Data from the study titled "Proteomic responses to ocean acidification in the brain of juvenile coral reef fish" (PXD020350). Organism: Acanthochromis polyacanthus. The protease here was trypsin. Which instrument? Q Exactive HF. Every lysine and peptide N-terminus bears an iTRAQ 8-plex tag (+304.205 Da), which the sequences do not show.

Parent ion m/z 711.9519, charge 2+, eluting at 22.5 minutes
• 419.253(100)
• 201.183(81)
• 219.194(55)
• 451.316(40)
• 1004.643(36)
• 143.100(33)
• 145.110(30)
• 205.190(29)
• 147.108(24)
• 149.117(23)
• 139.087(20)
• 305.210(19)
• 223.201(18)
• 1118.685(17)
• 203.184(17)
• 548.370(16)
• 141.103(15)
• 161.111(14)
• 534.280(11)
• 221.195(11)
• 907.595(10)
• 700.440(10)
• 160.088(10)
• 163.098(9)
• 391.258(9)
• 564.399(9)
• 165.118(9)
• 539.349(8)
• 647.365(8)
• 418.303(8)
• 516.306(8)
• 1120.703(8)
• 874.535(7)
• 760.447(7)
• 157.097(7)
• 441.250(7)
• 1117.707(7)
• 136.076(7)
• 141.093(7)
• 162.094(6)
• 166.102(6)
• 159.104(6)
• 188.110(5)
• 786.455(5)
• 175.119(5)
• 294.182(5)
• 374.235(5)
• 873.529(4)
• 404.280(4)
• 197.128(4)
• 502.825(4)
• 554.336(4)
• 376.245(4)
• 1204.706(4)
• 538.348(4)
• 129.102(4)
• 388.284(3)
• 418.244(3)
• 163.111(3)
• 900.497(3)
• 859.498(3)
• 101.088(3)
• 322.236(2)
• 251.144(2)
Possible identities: {"NPPVFLK": "90%"}
Molecular formula: C54[13C]14H111N15[15N]2O15
Share of listed intensity explained: 29%
Bonds covered: 4 of 6
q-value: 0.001
Protein: Fumarylacetoacetate hydrolase domain containing 2A (A0A3Q1FR34)
Species: Acanthochromis polyacanthus
Precursor neutral mass: 1421.889 Da
Explained peaks:
• 419.253(100) (b1)
• 201.183(81) (?)
• 219.194(55) (?)
• 451.316(40) (y1)
• 1004.643(36) (y6)
• 143.100(33) (?)
• 145.110(30) (?)
• 205.190(29) (?)
• 147.108(24) (?)
• 149.117(23) (?)
• 139.087(20) (?)
• 305.210(19) (cleaved tag)
• 223.201(18) (?)
• 1118.685(17) (?)
• 203.184(17) (?)
• 548.370(16) (?)
• 141.103(15) (?)
• 161.111(14) (?)
• 534.280(11) (?)
• 221.195(11) (?)
• 907.595(10) (y5)
• 700.440(10) (?)
• 160.088(10) (?)
• 163.098(9) (?)
• 391.258(9) (a1)
• 564.399(9) (y2)
• 165.118(9) (?)
• 539.349(8) (?)
• 647.365(8) (?)
• 418.303(8) (?)
• 516.306(8) (b2)
• 1120.703(8) (?)
• 874.535(7) (?)
• 760.447(7) (?)
• 157.097(7) (?)
• 441.250(7) (PPVF internal)
• 1117.707(7) (?)
• 136.076(7) (?)
• 141.093(7) (?)
• 162.094(6) (?)
• 166.102(6) (?)
• 159.104(6) (?)
• 188.110(5) (?)
• 786.455(5) (?)
• 175.119(5) (?)
• 294.182(5) (PPV internal)
• 374.235(5) (?)
• 873.529(4) (?)
• 404.280(4) (?)
• 197.128(4) (?)
• 502.825(4) (y6^2+)
• 554.336(4) (PPVFL internal)
• 376.245(4) (?)
• 1204.706(4) (?)
• 538.348(4) (?)
• 129.102(4) (?)
• 388.284(3) (?)
• 418.244(3) (?)
• 163.111(3) (?)
• 900.497(3) (?)
• 859.498(3) (b5)
• 101.088(3) (?)
• 322.236(2) (?)
• 251.144(2) (?)